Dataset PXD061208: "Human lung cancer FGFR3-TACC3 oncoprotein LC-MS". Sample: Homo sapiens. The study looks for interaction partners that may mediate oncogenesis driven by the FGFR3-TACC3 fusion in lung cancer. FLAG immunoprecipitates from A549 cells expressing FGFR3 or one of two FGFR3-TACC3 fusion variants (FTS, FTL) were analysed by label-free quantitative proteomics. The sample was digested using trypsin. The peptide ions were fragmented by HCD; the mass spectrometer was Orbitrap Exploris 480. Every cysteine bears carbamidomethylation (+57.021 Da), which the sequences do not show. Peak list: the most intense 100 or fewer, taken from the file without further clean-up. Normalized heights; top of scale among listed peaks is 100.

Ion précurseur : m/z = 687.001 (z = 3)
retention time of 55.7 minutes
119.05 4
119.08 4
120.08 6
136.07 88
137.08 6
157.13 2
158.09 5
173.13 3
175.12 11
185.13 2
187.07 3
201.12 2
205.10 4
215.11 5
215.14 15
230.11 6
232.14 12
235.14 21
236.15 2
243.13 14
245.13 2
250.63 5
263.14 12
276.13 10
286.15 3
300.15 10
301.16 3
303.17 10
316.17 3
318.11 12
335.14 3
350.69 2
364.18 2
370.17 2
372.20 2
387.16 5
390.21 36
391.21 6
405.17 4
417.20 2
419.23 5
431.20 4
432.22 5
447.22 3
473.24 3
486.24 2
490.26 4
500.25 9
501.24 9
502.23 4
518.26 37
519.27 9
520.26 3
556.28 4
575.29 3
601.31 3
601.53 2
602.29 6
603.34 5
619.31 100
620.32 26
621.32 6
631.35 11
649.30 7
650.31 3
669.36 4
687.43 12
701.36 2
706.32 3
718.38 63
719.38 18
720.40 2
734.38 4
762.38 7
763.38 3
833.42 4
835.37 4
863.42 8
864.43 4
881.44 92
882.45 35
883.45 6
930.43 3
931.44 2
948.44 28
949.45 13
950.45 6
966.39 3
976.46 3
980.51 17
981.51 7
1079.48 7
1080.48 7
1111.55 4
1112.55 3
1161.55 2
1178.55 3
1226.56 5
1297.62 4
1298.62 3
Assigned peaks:
y1	175.12
y2	232.14
y3	303.17
y4	390.21
y6	619.31
y7	718.38
y8	881.44
y9	980.51
y10	1111.55
y10++	556.28
y11	1226.56
y12	1297.62
b2	243.13
b3	300.15
b4	447.22
b5	518.26
b6	631.35
b7	762.38
b8	833.42
b9	948.44
b10	1079.48
b11	1178.55
y1-NH3	158.09
y2-NH3	215.11
y3-NH3	286.15
y4-H2O	372.20
y5-NH3	501.24
y5-H2O++	250.63
y6-H2O	601.31
y6-NH3	602.29
y7-H2O++	350.69
y8-H2O	863.42
y8-H2O++	432.22
y13-NH3++	706.32
b5-H2O	500.25
b9-H2O	930.43
a2	215.14
a4	419.23
a5	490.26
a6	603.34
a7	734.38
internal AL-CO	157.13
internal VT-CO	173.13
internal AL	185.13
internal EG	187.07
internal VT	201.12
internal GF	205.10
internal TQ	230.11
internal VY-CO	235.14
internal LM	245.13
internal VY	263.14
internal GFA	276.13
internal ALM	316.17
internal MAD	318.11
internal YVT	364.18
internal EGFA	405.17
internal LMAD	431.20
imm(F)	120.08
imm(Y)	136.07
imm(Y) 13C	137.08
internal VY-CO 13C	236.15
b3 13C	301.16
y4 13C	391.21
b5 13C	519.27
y6 13C	620.32
y6 13C2	621.32
y7 13C	719.38
b7 13C	763.38
y8-H2O 13C	864.43
y8 13C	882.45
y8 13C2	883.45
b9-H2O 13C	931.44
b9 13C	949.45
b9 13C2	950.45
y9 13C	981.51
b10 13C	1080.48
y10 13C	1112.55
y12 13C	1298.62
Call: LEGFALMADMVYVTQSAGR
How sure: very strong, 99%
Molecular formula: C90H143N23O28S2
Matched intensity: 92%
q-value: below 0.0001
Protein's organism: Homo sapiens
Neutral mass: 2057.981 Da